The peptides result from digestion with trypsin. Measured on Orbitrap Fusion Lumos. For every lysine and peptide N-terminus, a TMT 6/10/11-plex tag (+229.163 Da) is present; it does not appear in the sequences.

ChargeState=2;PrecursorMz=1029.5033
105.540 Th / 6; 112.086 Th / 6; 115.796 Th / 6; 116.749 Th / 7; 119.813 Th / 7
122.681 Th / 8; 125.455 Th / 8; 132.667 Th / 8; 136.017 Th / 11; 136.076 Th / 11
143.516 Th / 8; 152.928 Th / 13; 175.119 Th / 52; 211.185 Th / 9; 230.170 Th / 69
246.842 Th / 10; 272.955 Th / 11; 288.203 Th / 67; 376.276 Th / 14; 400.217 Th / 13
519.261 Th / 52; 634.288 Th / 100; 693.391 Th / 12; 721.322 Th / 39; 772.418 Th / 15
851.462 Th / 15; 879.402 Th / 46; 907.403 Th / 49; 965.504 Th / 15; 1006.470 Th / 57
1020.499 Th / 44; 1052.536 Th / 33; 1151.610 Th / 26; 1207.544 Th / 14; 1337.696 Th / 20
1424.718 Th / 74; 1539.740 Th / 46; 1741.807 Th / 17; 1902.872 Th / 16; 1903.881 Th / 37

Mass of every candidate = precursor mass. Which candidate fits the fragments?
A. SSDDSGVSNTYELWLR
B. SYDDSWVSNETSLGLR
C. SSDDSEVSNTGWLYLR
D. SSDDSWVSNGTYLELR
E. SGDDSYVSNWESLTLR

D fits best.

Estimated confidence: 99%
Fragment matches:
* 112.086 = immonium R-NH3
* 136.076 = immonium Y
* 175.119 = y1+
* 230.170 = intact tag
* 288.203 = y2+
* 400.217 = y3-NH3+
* 519.261 = b3+
* 634.288 = b4+
* 693.391 = y5+
* 721.322 = b5+
* 851.462 = y7+
* 879.402 = a6+
* 907.403 = b6+
* 965.504 = y8+
* 1006.470 = b7+
* 1020.499 = parent-H2O++
* 1052.536 = y9+
* 1151.610 = y10+
* 1207.544 = b9+
* 1337.696 = y11+
* 1424.718 = y12+
* 1539.740 = y13+
* 1741.807 = y15+